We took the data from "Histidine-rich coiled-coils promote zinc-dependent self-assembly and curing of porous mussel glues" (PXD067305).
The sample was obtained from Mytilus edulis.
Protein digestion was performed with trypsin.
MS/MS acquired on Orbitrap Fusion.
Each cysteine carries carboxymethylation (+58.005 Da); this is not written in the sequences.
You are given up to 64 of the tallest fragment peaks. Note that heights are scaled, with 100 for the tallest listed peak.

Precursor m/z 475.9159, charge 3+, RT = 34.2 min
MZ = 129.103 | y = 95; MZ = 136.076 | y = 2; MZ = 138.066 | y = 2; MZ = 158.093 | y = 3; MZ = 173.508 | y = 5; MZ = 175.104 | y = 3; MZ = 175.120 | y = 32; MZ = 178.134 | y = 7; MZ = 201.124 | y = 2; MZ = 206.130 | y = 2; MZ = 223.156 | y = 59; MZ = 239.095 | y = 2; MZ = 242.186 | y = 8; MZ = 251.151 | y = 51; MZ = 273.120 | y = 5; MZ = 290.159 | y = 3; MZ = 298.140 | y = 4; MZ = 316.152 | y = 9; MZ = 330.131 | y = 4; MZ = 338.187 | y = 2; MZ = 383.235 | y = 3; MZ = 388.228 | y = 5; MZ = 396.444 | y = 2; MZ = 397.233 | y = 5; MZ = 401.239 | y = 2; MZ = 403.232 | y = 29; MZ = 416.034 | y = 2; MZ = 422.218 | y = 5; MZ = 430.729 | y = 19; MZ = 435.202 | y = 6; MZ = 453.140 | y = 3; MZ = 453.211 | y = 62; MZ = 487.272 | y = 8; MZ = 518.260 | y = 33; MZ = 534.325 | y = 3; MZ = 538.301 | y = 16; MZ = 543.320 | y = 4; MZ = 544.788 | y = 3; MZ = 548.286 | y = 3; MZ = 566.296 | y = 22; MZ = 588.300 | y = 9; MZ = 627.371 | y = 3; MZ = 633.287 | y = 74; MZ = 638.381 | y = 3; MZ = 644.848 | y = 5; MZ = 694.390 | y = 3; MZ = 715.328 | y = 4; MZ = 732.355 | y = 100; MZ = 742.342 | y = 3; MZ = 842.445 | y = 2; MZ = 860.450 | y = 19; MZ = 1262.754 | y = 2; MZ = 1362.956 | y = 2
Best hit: HISDVKVN(deam)ELDR (leaning)
Precursor neutral mass: 1424.726 Da
Peak identities:
MZ = 129.103 | y = 95 | annotation = ?; MZ = 136.076 | y = 2 | annotation = ?; MZ = 138.066 | y = 2 | annotation = ?; MZ = 158.093 | y = 3 | annotation = y1-NH3; MZ = 173.508 | y = 5 | annotation = ?; MZ = 175.104 | y = 3 | annotation = ?; MZ = 175.120 | y = 32 | annotation = y1; MZ = 178.134 | y = 7 | annotation = ?; MZ = 201.124 | y = 2 | annotation = ?; MZ = 206.130 | y = 2 | annotation = ?; MZ = 223.156 | y = 59 | annotation = a2; MZ = 239.095 | y = 2 | annotation = ?; MZ = 242.186 | y = 8 | annotation = ?; MZ = 251.151 | y = 51 | annotation = b2; MZ = 273.120 | y = 5 | annotation = y2-NH3; MZ = 290.159 | y = 3 | annotation = ?; MZ = 298.140 | y = 4 | annotation = int. ISD-H2O; MZ = 316.152 | y = 9 | annotation = int. ISD; MZ = 330.131 | y = 4 | annotation = ?; MZ = 338.187 | y = 2 | annotation = b3; MZ = 383.235 | y = 3 | annotation = ?; MZ = 388.228 | y = 5 | annotation = ?; MZ = 396.444 | y = 2 | annotation = ?; MZ = 397.233 | y = 5 | annotation = ?; MZ = 401.239 | y = 2 | annotation = ?; MZ = 403.232 | y = 29 | annotation = y3; MZ = 416.034 | y = 2 | annotation = ?; MZ = 422.218 | y = 5 | annotation = ?; MZ = 430.729 | y = 19 | annotation = ?; MZ = 435.202 | y = 6 | annotation = b4-H2O; MZ = 453.140 | y = 3 | annotation = ?; MZ = 453.211 | y = 62 | annotation = b4; MZ = 487.272 | y = 8 | annotation = y8++; MZ = 518.260 | y = 33 | annotation = ?; MZ = 534.325 | y = 3 | annotation = ?; MZ = 538.301 | y = 16 | annotation = ?; MZ = 543.320 | y = 4 | annotation = ?; MZ = 544.788 | y = 3 | annotation = y9++; MZ = 548.286 | y = 3 | annotation = ?; MZ = 566.296 | y = 22 | annotation = ?; MZ = 588.300 | y = 9 | annotation = y10++; MZ = 627.371 | y = 3 | annotation = ?; MZ = 633.287 | y = 74 | annotation = ?; MZ = 638.381 | y = 3 | annotation = ?; MZ = 644.848 | y = 5 | annotation = y11++; MZ = 694.390 | y = 3 | annotation = ?; MZ = 715.328 | y = 4 | annotation = ?; MZ = 732.355 | y = 100 | annotation = ?; MZ = 742.342 | y = 3 | annotation = ?; MZ = 842.445 | y = 2 | annotation = ?; MZ = 860.450 | y = 19 | annotation = ?; MZ = 1262.754 | y = 2 | annotation = ?; MZ = 1362.956 | y = 2 | annotation = ?